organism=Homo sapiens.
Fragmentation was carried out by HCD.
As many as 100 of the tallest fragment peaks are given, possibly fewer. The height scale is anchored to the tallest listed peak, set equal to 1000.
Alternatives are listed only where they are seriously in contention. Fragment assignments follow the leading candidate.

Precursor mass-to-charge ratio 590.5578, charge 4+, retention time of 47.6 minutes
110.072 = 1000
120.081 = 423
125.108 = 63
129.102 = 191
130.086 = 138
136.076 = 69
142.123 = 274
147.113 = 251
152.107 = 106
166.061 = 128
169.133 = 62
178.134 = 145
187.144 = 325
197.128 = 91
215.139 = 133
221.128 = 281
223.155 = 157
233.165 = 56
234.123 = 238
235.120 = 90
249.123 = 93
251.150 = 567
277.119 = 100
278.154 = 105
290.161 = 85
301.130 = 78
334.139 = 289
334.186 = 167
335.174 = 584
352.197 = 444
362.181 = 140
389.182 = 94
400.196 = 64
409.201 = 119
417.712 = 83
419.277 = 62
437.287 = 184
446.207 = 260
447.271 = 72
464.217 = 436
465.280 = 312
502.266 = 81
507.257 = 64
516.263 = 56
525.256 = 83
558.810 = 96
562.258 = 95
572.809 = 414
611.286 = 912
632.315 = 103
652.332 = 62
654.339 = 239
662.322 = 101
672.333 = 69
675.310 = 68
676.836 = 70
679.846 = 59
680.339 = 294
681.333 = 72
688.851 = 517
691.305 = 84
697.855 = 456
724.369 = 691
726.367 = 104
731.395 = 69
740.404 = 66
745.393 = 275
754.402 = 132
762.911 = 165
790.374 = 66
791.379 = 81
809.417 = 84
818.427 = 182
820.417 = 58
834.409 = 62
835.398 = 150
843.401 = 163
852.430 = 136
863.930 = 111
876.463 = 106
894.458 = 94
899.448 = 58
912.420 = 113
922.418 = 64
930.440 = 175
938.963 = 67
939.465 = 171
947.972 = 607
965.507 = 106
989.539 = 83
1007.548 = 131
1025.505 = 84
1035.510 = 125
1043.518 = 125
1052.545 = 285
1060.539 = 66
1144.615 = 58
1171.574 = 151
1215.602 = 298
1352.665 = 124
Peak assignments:
mz,ion
110.072,Imm-H
611.286,y5
724.369,y6
947.972,y17(2+)
335.174,y3
251.150,internal LH
688.851,b13-18(2+)
697.855,b13(2+)
352.197,internal TLH
464.217,y4
120.081,Imm-F
572.809,b11(2+)
187.144,a2
465.280,b4
1215.602,y10
334.139,internal FEG
1052.545,y9
745.393,b14-18(2+)
446.207,y4-18
147.113,y1
654.339,b12(2+)
129.102,y1-18
437.287,a4
818.427,b15(2+)
939.465,y17-17(2+)
334.186,internal TLH-18
223.155,internal LH-28
835.398,y7-17
130.086,y1-17
852.430,y7
215.139,b2
754.402,b14(2+)
1007.548,b10
1035.510,y9-17
1352.665,y11
863.930,y15(2+)
965.507,y8
876.463,b9-18
278.154,y2
632.315,y17(3+)
277.119,internal FE
894.458,b9
249.123,internal FE-28
197.128,b2-18
235.120,internal HP
809.417,b15-18(2+)
989.539,b10-18
417.712,y7-18(2+)
301.130,internal HY
447.271,b4-18
676.836,y11(2+)
136.076,Imm-Y
938.963,y17-18(2+)
834.409,y7-18
820.417,y14(2+)
899.448,y16(2+)
1144.615,b11
Matches:
- LTLHPASSSLHYSLQLFEGMK [strong]
Chemical formula: C107H167N27O31S | Theoretical neutral mass: 2358.2042 Da | Matched intensity: 74% | Backbone bonds with an ion: 17 of 20 | Source protein: Branched-chain-amino-acid aminotransferase, mitochondrial (BCAT2, O15382) | Organism: Homo sapiens | Measured neutral mass: 2358.202 Da | Order not shown by the fragments: L1-T2, L3-H4